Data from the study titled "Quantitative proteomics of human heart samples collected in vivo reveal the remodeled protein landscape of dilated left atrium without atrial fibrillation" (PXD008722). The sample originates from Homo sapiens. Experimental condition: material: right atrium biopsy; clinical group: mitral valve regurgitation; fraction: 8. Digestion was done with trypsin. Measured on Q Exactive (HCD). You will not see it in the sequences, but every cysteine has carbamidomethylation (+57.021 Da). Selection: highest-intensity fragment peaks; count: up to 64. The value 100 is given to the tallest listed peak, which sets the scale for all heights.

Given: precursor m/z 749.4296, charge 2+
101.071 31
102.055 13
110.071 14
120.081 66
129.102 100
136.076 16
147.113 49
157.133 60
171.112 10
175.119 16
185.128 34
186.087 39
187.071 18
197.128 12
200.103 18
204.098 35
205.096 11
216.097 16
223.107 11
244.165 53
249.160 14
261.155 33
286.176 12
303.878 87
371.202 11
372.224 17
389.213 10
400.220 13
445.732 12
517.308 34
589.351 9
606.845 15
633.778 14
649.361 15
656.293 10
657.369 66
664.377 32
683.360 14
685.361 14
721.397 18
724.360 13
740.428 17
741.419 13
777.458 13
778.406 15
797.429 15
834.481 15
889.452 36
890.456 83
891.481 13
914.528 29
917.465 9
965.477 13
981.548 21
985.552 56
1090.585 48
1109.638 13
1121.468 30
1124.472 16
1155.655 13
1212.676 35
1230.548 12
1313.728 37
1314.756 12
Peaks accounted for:
* 129.102 = y1-H2O
* 120.081 = imm F
* 657.369 = y12²⁺
* 157.133 = a2
* 985.552 = y8
* 147.113 = y1
* 1313.728 = y12
* 1212.676 = y11
* 517.308 = y4
* 185.128 = b2
* 261.155 = y2
* 664.377 = y5
* 101.071 = imm Q
* 914.528 = y7
* 981.548 = b10
* 721.397 = b8
* 740.428 = prec-H2O²⁺
* 372.224 = a5
* 216.097 = int. TGG
* 834.481 = b9
* 606.845 = y11²⁺
* 110.071 = imm H
* 1155.655 = y10
* 1109.638 = b11
* 777.458 = y6
* 400.220 = b5
* 286.176 = b3
* 371.202 = y3-H2O
* 389.213 = y3
* 171.112 = int. GI
Candidates:
- ALTGGIAHLFKQNK (prob. 99%)
Modified residues: none; Molecular formula: C68H112N20O18; Explained intensity: 54%; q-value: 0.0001; Protein match: Dihydrolipoyl dehydrogenase, mitochondrial (DLD, P09622); Species: Homo sapiens; Stretches of unproven order: A1-L2